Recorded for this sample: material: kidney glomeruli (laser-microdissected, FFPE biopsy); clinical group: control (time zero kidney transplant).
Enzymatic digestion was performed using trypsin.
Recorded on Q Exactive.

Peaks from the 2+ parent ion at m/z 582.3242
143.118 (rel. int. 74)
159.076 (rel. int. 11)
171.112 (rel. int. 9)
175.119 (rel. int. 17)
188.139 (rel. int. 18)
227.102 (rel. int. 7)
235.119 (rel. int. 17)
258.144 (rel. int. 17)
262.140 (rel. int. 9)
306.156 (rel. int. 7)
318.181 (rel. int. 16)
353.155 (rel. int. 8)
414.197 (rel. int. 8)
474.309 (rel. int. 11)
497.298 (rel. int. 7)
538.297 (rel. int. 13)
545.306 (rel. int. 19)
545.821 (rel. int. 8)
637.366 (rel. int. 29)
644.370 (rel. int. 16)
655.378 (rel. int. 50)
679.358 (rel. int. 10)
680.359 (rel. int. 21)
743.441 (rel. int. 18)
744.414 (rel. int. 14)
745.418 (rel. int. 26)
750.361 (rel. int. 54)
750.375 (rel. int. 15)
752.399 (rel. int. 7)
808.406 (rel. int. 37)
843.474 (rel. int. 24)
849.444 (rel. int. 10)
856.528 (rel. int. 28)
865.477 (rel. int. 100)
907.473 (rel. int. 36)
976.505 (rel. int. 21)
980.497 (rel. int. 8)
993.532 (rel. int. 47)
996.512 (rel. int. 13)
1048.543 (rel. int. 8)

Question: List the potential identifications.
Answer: [Carbamidomethyl]-LQDLYSIVR (prob. 90%)

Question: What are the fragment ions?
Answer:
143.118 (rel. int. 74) a1
159.076 (rel. int. 11) none
171.112 (rel. int. 9) b1
175.119 (rel. int. 17) y1
188.139 (rel. int. 18) none
227.102 (rel. int. 7) none
235.119 (rel. int. 17) none
258.144 (rel. int. 17) none
262.140 (rel. int. 9) none
306.156 (rel. int. 7) none
318.181 (rel. int. 16) none
353.155 (rel. int. 8) none
414.197 (rel. int. 8) b3
474.309 (rel. int. 11) none
497.298 (rel. int. 7) none
538.297 (rel. int. 13) none
545.306 (rel. int. 19) none
545.821 (rel. int. 8) none
637.366 (rel. int. 29) y5
644.370 (rel. int. 16) none
655.378 (rel. int. 50) none
679.358 (rel. int. 10) none
680.359 (rel. int. 21) none
743.441 (rel. int. 18) none
744.414 (rel. int. 14) none
745.418 (rel. int. 26) none
750.361 (rel. int. 54) none
750.375 (rel. int. 15) none
752.399 (rel. int. 7) none
808.406 (rel. int. 37) none
843.474 (rel. int. 24) none
849.444 (rel. int. 10) none
856.528 (rel. int. 28) none
865.477 (rel. int. 100) y7
907.473 (rel. int. 36) none
976.505 (rel. int. 21) y8-17
980.497 (rel. int. 8) none
993.532 (rel. int. 47) y8
996.512 (rel. int. 13) none
1048.543 (rel. int. 8) none

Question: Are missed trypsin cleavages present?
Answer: No.

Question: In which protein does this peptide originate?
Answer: Collagen alpha-1(XVIII) chain (COL18A1, P39060), residues 1625 to 1633.

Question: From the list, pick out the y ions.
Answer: y1, y5, y7 and y8.

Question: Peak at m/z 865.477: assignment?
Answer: m/z 865.477 is due to y7, that is, the last 7 residues (DLYSIVR), charge 1+.